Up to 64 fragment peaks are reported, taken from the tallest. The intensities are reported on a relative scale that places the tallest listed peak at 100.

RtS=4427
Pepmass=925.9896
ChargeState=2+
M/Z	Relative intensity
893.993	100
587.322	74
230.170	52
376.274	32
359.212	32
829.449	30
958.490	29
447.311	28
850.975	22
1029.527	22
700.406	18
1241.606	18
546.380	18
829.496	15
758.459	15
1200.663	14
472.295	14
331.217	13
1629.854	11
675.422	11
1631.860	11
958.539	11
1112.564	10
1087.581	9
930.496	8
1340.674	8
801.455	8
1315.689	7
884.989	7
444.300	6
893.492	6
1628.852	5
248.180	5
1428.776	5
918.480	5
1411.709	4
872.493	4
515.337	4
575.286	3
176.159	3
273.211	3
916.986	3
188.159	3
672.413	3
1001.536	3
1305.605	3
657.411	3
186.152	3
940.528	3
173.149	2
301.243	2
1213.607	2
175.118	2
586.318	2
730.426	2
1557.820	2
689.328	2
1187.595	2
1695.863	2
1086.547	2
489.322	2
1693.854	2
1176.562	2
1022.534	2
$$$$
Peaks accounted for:
y1 +K(tmt)	376.274
y2 +A	447.311
y3 +V	546.380
y4 +E	675.422
y6 +AM(ox)	893.492
y7 +E	1022.534
b1 +(tmt)-E	359.212
b2 +L	472.295
b3 +D	587.322
b4 +L	700.406
b5 +E	829.449
b6 +E	958.490
b7 +A	1029.527
b8 +M(ox)	1176.562
b9 +E	1305.605
y4-H2O	657.411
y5-CH4SO	758.459
y6-CH4SO	829.496
y7-CH4SO	958.539
y8-CH4SO	1087.581
y9-CH4SO	1200.663
y10-CH4SO	1315.689
y11-CH4SO	1428.776
b8-CH4SO	1112.564
b9-CH4SO	1241.606
b10-CH4SO	1340.674
b11-CH4SO	1411.709
a1	331.217
a2	444.300
a4	672.413
a5	801.455
a6	930.496
a7	1001.536
precursor-CH4SO++	893.993
precursor-H2O++	916.986
cleaved tag	230.170
Peptide candidates:
  (tmt)-ELDLEEAM(ox)EVAK(tmt) (confident)
Chemical formula: C74[13C]8H137N15[15N]2O28S; Error: -5.5 ppm; Intensity explained: 84%; Bonds covered: 11 of 11; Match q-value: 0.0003; Organism: Drosophila melanogaster; Precursor neutral mass: 1849.965 Da

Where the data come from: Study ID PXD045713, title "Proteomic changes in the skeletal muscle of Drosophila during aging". Organism of origin: Drosophila melanogaster. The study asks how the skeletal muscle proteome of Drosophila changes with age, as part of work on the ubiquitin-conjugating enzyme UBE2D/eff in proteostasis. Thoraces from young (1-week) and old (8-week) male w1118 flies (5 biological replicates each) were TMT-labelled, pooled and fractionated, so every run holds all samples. Sample conditions: run type: fraction series; strain: w1118; material: thorax (skeletal muscle), male; mixed conditions: age 1 week and 8 weeks; fraction: 4. The proteins underwent trypsin digestion. Instrument used: Orbitrap Fusion. Fragmentation used: HCD.